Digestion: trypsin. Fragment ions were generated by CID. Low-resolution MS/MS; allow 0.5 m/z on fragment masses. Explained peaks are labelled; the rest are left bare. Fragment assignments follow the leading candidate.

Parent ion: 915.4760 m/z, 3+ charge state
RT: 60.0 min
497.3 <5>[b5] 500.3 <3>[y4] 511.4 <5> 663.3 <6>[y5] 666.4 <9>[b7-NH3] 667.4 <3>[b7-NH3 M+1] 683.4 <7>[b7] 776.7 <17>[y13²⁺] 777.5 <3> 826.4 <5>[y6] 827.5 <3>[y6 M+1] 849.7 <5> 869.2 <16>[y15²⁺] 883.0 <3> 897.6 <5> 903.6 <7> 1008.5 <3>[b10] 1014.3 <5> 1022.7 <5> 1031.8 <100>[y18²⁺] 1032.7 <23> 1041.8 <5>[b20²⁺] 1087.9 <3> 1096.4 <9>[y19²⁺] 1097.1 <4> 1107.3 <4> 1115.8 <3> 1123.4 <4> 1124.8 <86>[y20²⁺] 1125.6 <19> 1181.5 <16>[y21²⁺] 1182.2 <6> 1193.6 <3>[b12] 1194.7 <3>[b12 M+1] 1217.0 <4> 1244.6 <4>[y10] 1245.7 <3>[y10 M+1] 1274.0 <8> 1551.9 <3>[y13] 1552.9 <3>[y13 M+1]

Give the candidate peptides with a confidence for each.
VVNALGEPLDGKPPISTTEYYPVER (prob. 99%)

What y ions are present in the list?
y4, y5, y6, y10, y13, y15, y18, y19, y20 and y21.

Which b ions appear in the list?
b5, b7, b10, b12 and b20.

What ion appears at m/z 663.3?
Ion: y5. m/z: 663.3. Corresponds to the last 5 residues (YPVER), charge 1+.

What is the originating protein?
ATP synthase subunit alpha (atpA, A0A1M6DXS7, Butyrivibrio fibrisolvens), residues 198 to 222.